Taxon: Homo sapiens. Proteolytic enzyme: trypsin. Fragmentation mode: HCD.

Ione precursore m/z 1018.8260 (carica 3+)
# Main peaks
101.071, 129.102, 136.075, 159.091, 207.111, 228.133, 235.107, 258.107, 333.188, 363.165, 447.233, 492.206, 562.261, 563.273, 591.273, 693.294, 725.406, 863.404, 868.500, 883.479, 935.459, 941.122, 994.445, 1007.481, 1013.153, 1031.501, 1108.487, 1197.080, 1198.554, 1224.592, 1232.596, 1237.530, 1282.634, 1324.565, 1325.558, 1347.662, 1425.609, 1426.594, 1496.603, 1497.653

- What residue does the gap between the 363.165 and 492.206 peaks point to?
  For a gap of 129.041, the match is glutamate (E), with residue mass 129.043.

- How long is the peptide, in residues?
  A total of 27 residues.

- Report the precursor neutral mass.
  3053.456 Da [(m/z − 1.00728) × 3].

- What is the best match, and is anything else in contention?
  YAQEVAGLKDKVQQATSENMGLMDNWK, 99%

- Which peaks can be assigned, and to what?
  101.071: Imm-Q, 129.102: y1-H2O, 136.075: Imm-Y, 159.091: Imm-W, 207.111: a2, 228.133: internal VQ, 235.107: b2, 258.107: internal QE, 333.188: y2, 363.165: b3, 447.233: y3, 492.206: b4, 562.261: y4, 591.273: b5, 693.294: y5, 863.404: y7, 994.445: y8, 1013.153: parent-NH3(3+), 1108.487: y9, 1197.080: y21(2+), 1232.596: y22(2+), 1237.530: y10, 1324.565: y11, 1325.558: y11 isotope, 1425.609: y12

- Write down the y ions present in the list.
  y2, y3, y4, y5, y7, y8, y9, y10, y11, y12, y21 and y22.

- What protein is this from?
  CAP-Gly domain-containing linker protein 2 (CLIP2, Q9UDT6), residues 588 to 614.